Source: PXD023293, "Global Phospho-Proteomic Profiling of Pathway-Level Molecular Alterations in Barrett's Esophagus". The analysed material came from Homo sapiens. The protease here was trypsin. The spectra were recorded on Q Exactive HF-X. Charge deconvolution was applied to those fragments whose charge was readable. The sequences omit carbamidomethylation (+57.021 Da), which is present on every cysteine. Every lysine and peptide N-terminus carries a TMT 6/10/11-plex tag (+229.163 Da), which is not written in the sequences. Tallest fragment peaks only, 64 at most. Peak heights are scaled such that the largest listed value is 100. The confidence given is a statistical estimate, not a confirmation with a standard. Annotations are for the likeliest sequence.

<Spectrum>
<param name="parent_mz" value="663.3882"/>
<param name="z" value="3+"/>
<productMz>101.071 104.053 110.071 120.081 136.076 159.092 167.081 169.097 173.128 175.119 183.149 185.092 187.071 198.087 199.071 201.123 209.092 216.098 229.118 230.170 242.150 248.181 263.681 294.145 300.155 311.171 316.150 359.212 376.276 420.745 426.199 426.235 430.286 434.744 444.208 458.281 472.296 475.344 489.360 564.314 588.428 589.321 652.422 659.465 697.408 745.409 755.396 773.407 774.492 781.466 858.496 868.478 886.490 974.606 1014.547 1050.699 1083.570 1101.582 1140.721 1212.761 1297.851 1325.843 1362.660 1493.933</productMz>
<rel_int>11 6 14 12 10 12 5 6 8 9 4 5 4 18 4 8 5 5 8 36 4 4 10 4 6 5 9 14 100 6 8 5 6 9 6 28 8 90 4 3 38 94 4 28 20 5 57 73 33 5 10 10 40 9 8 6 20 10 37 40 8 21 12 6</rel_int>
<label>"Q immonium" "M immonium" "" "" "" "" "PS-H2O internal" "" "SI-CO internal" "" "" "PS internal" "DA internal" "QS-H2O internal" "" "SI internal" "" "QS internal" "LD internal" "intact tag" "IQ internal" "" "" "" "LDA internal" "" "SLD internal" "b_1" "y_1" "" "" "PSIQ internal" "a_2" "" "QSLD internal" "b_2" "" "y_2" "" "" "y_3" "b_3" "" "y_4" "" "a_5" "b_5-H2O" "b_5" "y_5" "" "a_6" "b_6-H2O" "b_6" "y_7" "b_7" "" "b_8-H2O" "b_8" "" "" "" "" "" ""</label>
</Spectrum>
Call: EVMPSIQSLDALVK
Confidence in the match: 99%
Modifications: only the fixed ones | Formula: C83[13C]8H156N18[15N]2O26S | Intensity explained: 73% | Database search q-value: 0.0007 | Source protein: Gastrokine-1 (GKN1, Q9NS71)